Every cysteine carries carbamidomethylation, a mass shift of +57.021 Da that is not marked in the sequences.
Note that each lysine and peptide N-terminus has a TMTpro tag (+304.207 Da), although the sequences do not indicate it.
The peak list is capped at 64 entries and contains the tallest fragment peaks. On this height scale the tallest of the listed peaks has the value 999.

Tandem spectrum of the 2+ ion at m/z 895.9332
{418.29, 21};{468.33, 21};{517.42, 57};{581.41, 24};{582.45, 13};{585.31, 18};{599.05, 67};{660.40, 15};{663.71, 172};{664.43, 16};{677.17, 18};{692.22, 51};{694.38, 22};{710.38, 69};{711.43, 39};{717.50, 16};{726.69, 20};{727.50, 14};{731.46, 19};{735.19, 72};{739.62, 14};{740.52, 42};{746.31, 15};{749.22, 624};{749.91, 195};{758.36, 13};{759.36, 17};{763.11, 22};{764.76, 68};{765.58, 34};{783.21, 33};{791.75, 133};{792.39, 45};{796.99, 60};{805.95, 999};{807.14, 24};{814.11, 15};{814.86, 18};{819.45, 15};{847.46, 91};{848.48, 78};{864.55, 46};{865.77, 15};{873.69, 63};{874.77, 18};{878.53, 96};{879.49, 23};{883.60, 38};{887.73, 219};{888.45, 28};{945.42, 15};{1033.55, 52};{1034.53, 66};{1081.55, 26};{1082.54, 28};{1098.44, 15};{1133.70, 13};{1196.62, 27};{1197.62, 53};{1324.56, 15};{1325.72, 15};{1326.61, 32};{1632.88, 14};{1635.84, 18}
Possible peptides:
1) YLEHGEYEGNLY: 0.99
Precursor mass error: +1.9 ppm
Bond coverage: 8 of 11
Stretches of unproven order: G5-E6, G9-N10, L11-Y12
Fragment assignments: 468.33 [b1+]; 581.41 [b2+]; 663.71 [b8++]; 710.38 [b3+]; 711.43 [b3+ M+1]; 749.22 [b10++]; 847.46 [b4+]; 1033.55 [b6+]; 1081.55 [y9+]; 1196.62 [b7+]

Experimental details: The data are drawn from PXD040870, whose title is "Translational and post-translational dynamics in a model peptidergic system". Species: Rattus norvegicus. Recorded for this sample: strain: Sprague Dawley; material: supraoptic nucleus (neuronal cell bodies); group: treatments mixed within TMT plex: control and 48 h water deprivation; fraction: 12. Proteins were digested with trypsin. The peptide ions were fragmented by CID; the mass spectrometer was Orbitrap Fusion Lumos. Fragment m/z values are accurate only to about 0.5.